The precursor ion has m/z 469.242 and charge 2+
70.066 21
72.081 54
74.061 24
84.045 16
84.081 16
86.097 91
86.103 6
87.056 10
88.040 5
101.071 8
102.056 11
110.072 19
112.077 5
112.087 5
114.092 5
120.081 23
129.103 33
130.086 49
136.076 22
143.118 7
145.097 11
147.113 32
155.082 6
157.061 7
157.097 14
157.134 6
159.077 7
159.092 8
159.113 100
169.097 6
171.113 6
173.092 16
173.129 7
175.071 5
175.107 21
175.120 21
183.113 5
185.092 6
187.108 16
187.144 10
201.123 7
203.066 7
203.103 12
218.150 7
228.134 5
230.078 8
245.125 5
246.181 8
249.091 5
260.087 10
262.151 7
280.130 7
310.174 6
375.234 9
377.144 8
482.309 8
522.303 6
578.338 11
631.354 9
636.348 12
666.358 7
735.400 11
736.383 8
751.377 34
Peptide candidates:
* SVDNFISR 99%
PTMs: none
Molecular formula: C40H64N12O14
Bond coverage: 6 of 7
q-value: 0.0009
Order not fixed by the main ion series: S1-V2
Peaks accounted for:
ion	m/z
imm V	72.081
imm L/I	86.097
imm N	87.056
imm D	88.040
imm R-NH3	112.087
imm F	120.081
a2	159.113
b2-H2O	169.097
int IS-CO	173.129
y1	175.120
int IS-H2O	183.113
b2	187.108
int IS	201.123
int DN	230.078
y2-NH3	245.125
y2	262.151
y3	375.234
int DNF	377.144
y4	522.303
y5	636.348
y6	751.377

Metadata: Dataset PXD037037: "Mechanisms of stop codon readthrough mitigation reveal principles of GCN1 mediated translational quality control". The study's record names Caenorhabditis elegans and Homo sapiens. Proteins were cut into peptides with trypsin. Instrument: Q Exactive HF, HCD.